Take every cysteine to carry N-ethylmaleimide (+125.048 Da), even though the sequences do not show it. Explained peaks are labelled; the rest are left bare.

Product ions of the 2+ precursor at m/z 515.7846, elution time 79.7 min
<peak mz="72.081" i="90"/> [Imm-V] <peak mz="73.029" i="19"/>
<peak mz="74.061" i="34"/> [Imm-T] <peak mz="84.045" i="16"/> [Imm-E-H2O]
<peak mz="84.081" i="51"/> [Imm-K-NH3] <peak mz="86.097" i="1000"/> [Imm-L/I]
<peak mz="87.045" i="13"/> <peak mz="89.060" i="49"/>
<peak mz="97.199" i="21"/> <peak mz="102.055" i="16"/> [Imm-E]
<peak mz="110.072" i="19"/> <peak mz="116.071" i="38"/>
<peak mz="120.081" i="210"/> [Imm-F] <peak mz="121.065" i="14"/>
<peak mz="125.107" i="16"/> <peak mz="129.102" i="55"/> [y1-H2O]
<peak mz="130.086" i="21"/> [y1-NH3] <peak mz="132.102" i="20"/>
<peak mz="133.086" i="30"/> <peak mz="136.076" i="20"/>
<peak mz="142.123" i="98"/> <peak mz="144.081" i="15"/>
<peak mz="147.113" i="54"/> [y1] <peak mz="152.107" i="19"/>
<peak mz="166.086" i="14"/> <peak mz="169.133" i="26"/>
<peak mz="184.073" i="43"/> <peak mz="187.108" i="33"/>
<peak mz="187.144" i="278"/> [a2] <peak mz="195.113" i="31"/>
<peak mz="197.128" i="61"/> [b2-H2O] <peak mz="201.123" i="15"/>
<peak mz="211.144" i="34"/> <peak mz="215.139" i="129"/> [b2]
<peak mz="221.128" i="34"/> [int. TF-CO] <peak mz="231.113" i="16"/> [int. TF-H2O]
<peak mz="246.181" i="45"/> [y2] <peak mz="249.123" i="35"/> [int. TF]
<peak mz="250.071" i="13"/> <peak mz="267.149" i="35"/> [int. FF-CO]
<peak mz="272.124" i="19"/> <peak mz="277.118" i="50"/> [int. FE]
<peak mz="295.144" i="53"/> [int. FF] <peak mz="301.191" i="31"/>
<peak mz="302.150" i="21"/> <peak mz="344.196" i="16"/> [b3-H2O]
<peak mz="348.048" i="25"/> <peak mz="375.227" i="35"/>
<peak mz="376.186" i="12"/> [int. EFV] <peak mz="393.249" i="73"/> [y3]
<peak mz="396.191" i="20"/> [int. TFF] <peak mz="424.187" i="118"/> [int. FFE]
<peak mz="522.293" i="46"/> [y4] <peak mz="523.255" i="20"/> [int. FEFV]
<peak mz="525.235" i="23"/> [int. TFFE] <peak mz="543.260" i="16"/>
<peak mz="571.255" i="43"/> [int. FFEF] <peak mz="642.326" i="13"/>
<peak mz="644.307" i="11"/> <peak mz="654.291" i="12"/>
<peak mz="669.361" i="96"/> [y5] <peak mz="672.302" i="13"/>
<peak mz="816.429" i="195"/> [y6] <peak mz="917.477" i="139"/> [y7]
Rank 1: ITFFEFVK
Estimated probability: 99%
Could also be: nothing close
Formula: C53H75N9O12 | Theoretical neutral mass: 1029.5535 Da | Precursor mass error: +1.1 ppm | Share of listed intensity explained: 79% | Bond coverage: 7 of 7 | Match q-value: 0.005 | From protein: EF-hand domain-containing protein (CELE_F43C9.2, Q20358) | Position in protein: 148-155 | Species: Caenorhabditis elegans | Order taken from the database: none

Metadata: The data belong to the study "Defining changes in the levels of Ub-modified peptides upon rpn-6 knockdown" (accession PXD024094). Organism of origin: Caenorhabditis elegans. Sample conditions: material: whole worms; genotype: wild type; time: day 5 of adulthood; extract: diGly (K-ε-GG) peptide enrichment; treatment: vector RNAi (control). Digestion enzyme: trypsin. Acquisition details: instrument Q Exactive HF, fragmentation HCD.